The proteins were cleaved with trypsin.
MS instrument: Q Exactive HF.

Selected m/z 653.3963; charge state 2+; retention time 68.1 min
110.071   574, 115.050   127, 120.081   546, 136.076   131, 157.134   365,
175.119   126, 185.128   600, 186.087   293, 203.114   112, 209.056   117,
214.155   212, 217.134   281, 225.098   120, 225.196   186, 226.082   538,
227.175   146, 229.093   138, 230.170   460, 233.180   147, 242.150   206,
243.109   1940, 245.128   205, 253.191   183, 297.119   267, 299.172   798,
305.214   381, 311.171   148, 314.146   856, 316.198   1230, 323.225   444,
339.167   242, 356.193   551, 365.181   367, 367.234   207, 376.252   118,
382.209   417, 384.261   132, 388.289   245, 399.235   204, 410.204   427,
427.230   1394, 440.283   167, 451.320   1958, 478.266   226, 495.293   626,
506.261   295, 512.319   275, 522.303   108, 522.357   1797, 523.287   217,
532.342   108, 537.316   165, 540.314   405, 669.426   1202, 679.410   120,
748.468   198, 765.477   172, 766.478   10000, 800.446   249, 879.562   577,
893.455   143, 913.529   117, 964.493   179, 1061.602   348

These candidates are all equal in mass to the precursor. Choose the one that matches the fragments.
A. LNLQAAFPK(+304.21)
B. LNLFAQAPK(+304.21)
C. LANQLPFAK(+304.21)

LANQLPFAK(+304.21) (C).

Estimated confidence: almost certain, 99%
Ions assigned: imm F 120.081; a2 157.134; b2 185.128; internal AN 186.087; internal QL-CO 214.155; internal PF-CO 217.134; internal QL 242.150; internal NQ 243.109; internal PF 245.128; b3 299.172; cleaved tag 305.214; internal ANQ 314.146; internal NQL 356.193; a4 399.235; b4-NH3 410.204; b4 427.230; y5 2+ 440.283; y1 451.320; a5 512.319; b5-H2O 522.303; y2 522.357; b5-NH3 523.287; b5 540.314; y3 669.426; y4-H2O 748.468; y4 766.478; y5 879.562